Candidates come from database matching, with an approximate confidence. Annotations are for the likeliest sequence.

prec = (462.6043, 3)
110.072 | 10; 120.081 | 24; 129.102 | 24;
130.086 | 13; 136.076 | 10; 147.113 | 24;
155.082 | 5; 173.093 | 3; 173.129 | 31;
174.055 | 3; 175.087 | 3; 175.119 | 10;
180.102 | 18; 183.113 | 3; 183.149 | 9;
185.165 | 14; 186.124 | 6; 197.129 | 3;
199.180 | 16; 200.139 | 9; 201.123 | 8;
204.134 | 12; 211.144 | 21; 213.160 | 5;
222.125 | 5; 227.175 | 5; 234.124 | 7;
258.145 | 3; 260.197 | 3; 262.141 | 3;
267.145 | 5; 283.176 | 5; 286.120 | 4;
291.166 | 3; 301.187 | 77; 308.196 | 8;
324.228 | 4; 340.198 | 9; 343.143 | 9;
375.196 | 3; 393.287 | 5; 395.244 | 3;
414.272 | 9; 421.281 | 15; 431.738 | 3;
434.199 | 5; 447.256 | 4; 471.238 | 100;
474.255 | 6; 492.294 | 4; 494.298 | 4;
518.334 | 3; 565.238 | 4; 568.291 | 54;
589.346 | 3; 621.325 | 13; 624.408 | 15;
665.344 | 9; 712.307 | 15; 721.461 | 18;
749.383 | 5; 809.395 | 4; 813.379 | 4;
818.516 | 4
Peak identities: 147.113: y1 | 204.134: y2 | 301.187: y3 | 414.272: y4 | 624.408: y6 | 721.461: y7 | 818.516: y8 | 186.124: b2 | 283.176: b3 | 340.198: b4 | 471.238: b5 | 568.291: b6 | 665.344: b7 | 129.102: y1-H2O | 130.086: y1-NH3 | 155.082: int. GP | 183.149: int. PI-CO | 199.180: int. II-CO | 211.144: int. PI | 227.175: int. II | 286.120: int. PGM | 308.196: int. PPI | 324.228: int. PII | 343.143: int. GPGM | 421.281: int. PPII | 518.334: int. PPPII
Candidates:
1. KGPGMPPPPIIPGK (confidence 99%)
Monoisotopic mass: 1384.7901 Da | Explained intensity: 64% | Bond coverage: 11 of 13 | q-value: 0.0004 | Residues the ladder does not order: K1-G2, P9-I10

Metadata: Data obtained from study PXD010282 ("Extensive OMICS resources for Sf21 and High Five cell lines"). Organisms in this study: Spodoptera frugiperda and Trichoplusia ni. Experimental condition: strain: Sf21; material: cells; extract: tryptic peptides, high pH reversed-phase prefractionated; method: MaxQuant Andromeda peak list, HCD FTMS. Enzyme used for proteolysis: trypsin. Fragment m/z values are singly charged equivalents where a charge could be assigned, and as recorded otherwise.